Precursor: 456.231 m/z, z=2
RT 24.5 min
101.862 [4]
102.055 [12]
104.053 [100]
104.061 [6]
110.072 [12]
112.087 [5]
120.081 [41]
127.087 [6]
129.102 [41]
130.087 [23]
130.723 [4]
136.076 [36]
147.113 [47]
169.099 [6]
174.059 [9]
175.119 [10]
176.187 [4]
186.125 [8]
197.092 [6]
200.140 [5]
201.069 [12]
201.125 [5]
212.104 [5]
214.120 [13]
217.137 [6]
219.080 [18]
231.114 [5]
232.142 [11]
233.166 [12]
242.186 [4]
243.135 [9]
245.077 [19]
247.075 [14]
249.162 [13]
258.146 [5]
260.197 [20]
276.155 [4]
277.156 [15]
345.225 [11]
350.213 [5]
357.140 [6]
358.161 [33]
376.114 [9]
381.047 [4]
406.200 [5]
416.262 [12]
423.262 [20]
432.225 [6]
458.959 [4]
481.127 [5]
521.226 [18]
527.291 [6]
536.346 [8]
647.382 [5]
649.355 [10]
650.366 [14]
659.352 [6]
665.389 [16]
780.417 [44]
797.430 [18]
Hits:
1. MDEIYIK, 0.98
Modified residues: none
Elemental formula: C41H66N8O13S
Monoisotopic mass: 910.4470 Da
Bond coverage: 6 of 6
Observed mass: 910.447 Da
Order not shown by the fragments: none
Peak annotations: 102.055 is imm E | 104.053 is imm M | 129.102 is y(1)-H2O+ | 130.087 is y(1)-NH3+ | 136.076 is imm Y | 147.113 is y(1)+ | 219.080 is a(2)+ | 242.186 is y(2)-H2O+ | 243.135 is int(EI) | 245.077 is int(DE) | 247.075 is b(2)+ | 249.162 is int(IY-CO) | 260.197 is y(2)+ | 277.156 is int(IY) | 358.161 is int(DEI) | 376.114 is b(3)+ | 406.200 is int(EIY) | 423.262 is y(3)+ | 521.226 is int(DEIY) | 536.346 is y(4)+ | 647.382 is y(5)-H2O+ | 665.389 is y(5)+ | 780.417 is y(6)+

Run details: The sample: organism: Plasmodium falciparum; strain: NF54; extract: streptavidin pull-down of biotinylated proteins; method: nanoLC-MS/MS Orbitrap Exploris 480 DDA positive mode. The proteins underwent trypsin digestion. The data were collected using HCD fragmentation.